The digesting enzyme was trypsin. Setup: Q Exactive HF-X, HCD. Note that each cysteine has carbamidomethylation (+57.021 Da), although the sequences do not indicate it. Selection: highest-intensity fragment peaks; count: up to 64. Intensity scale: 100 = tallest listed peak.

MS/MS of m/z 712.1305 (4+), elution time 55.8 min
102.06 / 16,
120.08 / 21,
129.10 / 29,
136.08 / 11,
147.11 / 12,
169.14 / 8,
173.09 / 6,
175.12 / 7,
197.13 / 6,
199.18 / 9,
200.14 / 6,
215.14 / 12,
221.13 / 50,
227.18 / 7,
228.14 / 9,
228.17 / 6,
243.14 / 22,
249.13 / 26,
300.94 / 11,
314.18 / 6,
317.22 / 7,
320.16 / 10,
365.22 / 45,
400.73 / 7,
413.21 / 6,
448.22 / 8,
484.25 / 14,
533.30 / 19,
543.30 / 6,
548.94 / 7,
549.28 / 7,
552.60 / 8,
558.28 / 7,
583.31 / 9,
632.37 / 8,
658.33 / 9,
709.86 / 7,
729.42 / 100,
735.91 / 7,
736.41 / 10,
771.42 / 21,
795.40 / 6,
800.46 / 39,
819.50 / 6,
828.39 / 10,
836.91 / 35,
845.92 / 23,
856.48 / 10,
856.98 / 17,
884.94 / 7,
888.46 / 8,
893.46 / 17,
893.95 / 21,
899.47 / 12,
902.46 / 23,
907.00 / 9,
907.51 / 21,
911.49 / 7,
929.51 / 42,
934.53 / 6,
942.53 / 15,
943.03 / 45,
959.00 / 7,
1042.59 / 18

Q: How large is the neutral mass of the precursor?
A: 2844.493 Da, obtained as 4 × (m/z − 1.00728).

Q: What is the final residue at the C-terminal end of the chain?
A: That is lysine (K).

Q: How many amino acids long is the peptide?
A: Peptide length = 25 residues.

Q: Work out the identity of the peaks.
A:
147.11	y1
317.22	y3
533.30	y5
632.37	y6
729.42	y7
365.22	y7++
800.46	y8
400.73	y8++
929.51	y9
1042.59	y10
228.17	b2
543.30	b4
658.33	b5
899.47	b7
709.86	b11++
795.40	b13++
845.92	b14++
902.46	b15++
959.00	b16++
129.10	y1-H2O
911.49	y9-H2O
836.91	b14-H2O++
893.46	b15-H2O++
893.95	b15-NH3++
169.14	internal-PV-CO
197.13	internal-PV
199.18	internal-II-CO
215.14	internal-TI
227.18	internal-II
243.14	internal-IE
314.18	internal-IEA
413.21	internal-PVTD
484.25	internal-PVTDA
583.31	internal-PVTDAV
102.06	imm. E
120.08	imm. F

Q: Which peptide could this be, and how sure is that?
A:
- KVWEDIQKDFENGTIIEAPVTDAVK 0.99

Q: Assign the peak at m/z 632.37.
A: m/z 632.37 is labelled y6, which refers to the last 6 residues (VTDAVK), charge 1+.

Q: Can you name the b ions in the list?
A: b2, b4, b5, b7, b11, b13, b14, b15 and b16.

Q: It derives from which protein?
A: 30S ribosomal protein S1 (rpsA, A0AAW8R894, Carnobacterium divergens), residues 108 to 132; it is shared, with other genes numbering 1.

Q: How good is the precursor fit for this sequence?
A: The calculated value is m/z 712.1209, and the resulting error is +13.5 ppm.